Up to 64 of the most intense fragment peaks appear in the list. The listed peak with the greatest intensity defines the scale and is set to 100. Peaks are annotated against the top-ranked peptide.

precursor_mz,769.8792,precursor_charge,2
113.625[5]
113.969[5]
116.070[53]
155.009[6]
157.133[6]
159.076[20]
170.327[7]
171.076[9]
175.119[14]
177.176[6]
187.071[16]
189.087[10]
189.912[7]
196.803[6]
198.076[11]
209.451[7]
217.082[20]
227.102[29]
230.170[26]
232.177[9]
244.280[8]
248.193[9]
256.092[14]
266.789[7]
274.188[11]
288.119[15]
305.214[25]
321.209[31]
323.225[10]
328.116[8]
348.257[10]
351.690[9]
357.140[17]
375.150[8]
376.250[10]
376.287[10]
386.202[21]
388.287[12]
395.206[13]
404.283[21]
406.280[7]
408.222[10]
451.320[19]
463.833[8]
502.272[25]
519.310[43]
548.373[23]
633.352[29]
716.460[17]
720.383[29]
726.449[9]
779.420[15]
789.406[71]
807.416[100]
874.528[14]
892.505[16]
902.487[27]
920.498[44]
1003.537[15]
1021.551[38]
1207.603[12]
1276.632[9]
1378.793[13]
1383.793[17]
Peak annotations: 116.070: y1 +P | 404.283: b1 +[TMTpro]-V | 519.310: b2 +D | 633.352: b3 +N | 720.383: b4 +S | 807.416: b5 +S | 920.498: b6 +L | 1021.551: b7 +T | 1207.603: b9 +GE | 227.102: y2-H2O | 789.406: b5-H2O | 902.487: b6-H2O | 1003.537: b7-H2O | 1276.632: b10-H2O | 376.287: a1 | 779.420: a5 | 892.505: a6 | 159.076: int. TG | 187.071: int. GE | 189.087: int. ES-CO | 217.082: int. ES | 288.119: int. TGE | 375.150: int. TGES | 305.214: intact tag
Proposed sequence: [TMTpro]-VDNSSLTGESEP
Reliability: confident, 99%
Chemical formula: C57[13C]7H104N14[15N]2O27
Calculated monoisotopic mass: 1537.7432 Da
Precursor mass error: +0.4 ppm
Bonds covered: 9 of 11
Observed mass: 1537.744 Da
Termini: one end was not made by the enzyme
Order not fixed by the main ion series: G8-E9, S10-E11

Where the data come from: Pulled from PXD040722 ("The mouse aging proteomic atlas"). Species of origin: Mus musculus. Conditions of this sample: strain: C57BL/6J; genotype: wild type; mixed in run: ages 6, 15, 24 and 30 months. Peptides were produced with trypsin as the protease. Source instrument: Orbitrap Fusion Lumos.